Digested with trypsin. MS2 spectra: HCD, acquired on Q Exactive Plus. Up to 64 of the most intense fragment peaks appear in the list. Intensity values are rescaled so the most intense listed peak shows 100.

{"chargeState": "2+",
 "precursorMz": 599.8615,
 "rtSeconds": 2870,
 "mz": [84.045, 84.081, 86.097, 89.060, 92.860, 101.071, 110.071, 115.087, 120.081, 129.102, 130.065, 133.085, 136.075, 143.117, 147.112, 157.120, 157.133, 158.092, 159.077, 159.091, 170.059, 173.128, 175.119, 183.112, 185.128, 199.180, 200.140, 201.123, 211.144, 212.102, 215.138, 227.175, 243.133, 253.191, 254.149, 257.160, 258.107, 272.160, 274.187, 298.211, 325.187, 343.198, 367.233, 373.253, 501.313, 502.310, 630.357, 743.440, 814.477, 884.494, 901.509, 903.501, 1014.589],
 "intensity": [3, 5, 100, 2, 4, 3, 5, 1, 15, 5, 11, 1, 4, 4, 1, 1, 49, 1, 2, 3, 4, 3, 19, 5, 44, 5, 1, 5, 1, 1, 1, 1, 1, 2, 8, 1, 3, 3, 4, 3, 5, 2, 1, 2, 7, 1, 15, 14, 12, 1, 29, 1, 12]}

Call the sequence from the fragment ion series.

Neutral mass 1197.708 Da (precursor m/z 599.8615, 2+).

y series (read from the C-terminus; start 19.018, water plus a proton):
y1 175.119: +156.101 = R
y2 274.187: +99.068 = V
y3 373.253: +99.066 = V
y4 501.313: +128.060 = Q
y5 630.357: +129.044 = E
y6 743.440: +113.083 = L/I
y7 814.477: +71.037 = A
y8 901.509: +87.032 = S
y9 1014.589: +113.080 = L/I
Last y ion to whole peptide (MH+): 184.13 = perhaps A + L/I (order unknown)

b ions, from the N-terminus, starting at a proton (1.007):
b2 185.128: +184.121 = perhaps A + L/I (order unknown)
b3 298.211: +113.083 = L/I

Reading, N- to C-terminus: {184.121}LSALEQVVR (unresolved stretches are given as masses). L is written for L/I.

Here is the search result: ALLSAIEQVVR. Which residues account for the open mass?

The gap of 184.121 is AL, calculated 184.121.
Its calculated mass is 1197.708 Da, and the precursor gives 1197.708.

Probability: 0.99
Identified fragments:
immonium E-H2O 84.05
immonium L/I 86.10
immonium Q 101.07
a2 157.13
y1-NH3 158.09
SA internal 159.08
LS-CO internal 173.13
y1 175.12
LS-H2O internal 183.11
b2 185.13
LL-CO internal 199.18
LS internal 201.12
IE-CO internal 215.14
LL internal 227.18
IE internal 243.13
LSA-H2O internal 254.15
y2-NH3 257.16
EQ internal 258.11
LSA internal 272.16
y2 274.19
b3 298.21
b4-H2O 367.23
y3 373.25
y4 501.31
y5 630.36
y6 743.44
y7 814.48
y8 901.51
y9 1014.59